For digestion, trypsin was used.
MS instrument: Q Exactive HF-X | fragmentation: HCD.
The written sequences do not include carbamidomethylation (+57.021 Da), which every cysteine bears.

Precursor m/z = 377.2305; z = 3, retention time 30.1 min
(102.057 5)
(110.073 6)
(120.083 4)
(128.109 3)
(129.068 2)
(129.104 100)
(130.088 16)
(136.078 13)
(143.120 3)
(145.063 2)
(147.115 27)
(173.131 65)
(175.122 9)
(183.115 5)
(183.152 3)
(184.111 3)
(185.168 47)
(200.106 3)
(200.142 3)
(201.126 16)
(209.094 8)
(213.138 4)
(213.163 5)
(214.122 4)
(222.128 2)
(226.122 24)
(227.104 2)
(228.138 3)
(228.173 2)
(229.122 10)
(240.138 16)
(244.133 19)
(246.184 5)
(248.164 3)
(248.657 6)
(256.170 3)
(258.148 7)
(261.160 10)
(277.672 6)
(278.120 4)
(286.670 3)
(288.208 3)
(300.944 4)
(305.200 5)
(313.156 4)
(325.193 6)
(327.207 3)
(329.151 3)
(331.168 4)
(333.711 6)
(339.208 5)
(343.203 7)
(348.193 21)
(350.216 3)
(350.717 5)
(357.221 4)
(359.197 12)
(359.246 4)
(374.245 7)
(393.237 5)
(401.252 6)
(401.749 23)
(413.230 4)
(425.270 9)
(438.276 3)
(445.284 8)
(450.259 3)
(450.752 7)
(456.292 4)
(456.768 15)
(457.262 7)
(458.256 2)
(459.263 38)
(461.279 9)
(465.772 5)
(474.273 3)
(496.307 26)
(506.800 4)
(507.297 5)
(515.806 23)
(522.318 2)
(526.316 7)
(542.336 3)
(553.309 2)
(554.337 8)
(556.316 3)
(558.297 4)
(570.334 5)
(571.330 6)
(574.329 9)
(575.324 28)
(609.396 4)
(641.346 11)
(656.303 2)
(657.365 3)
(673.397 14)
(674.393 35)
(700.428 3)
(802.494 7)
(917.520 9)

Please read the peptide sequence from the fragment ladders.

The precursor at m/z 377.2305, charge 3+, has a neutral mass of 1128.670 Da.

Take water plus a proton (19.018) as the start and read the y series from the C-terminus:
y1 147.115: +128.097 = K
y2 261.160: +114.045 = N
y3 348.193: +87.033 = S
y4 461.279: +113.086 = L/I
y5 575.324: +114.045 = N
y6 674.393: +99.069 = V
y7 802.494: +128.101 = K
y8 917.520: +115.026 = D
Remaining mass between the last y ion and MH+: 212.16 = a mass that would fit L/I + V

b ions: N-terminus first, starting mass one proton (1.007):
b2 213.163: +212.156 = a mass that would fit L/I + V
b4 456.292: +243.129 = a mass that would fit D + K, or R + S

From these steps alone: {212.156}DKVNLSNK. Leu and Ile weigh the same, so both are written L.

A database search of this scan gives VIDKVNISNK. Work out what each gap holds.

212.156 Da is VI, whose residues add up to 212.152.
Its calculated mass is 1128.650 Da, and the precursor gives 1128.670.

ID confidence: confident
Ion assignments:
147.115  y1 +K
261.160  y2 +N
348.193  y3 +S
461.279  y4 +I
575.324  y5 +N
674.393  y6 +V
802.494  y7 +K
401.749  y7^2
917.520  y8 +D
459.263  y8^2
515.806  y9^2 +I
213.163  b2 +VI
456.292  b4 +DK
129.104  y1-H2O
130.088  y1-NH3
244.133  y2-NH3
331.168  y3-NH3
558.297  y5-NH3
657.365  y6-NH3
393.237  y7-NH3^2
450.259  y8-H2O^2
450.752  y8-NH3^2
506.800  y9-H2O^2
507.297  y9-NH3^2
438.276  b4-H2O
185.168  a2
327.207  internal-VNI
343.203  internal-DKV
357.221  internal-IDK
Another precursor seems to contribute: SLEKVEAGAVK, charge 3, m/z 377.56; its peaks: b2 201.126, y2 246.184, y4 374.245, y5 445.284, y6 574.329, y7 673.397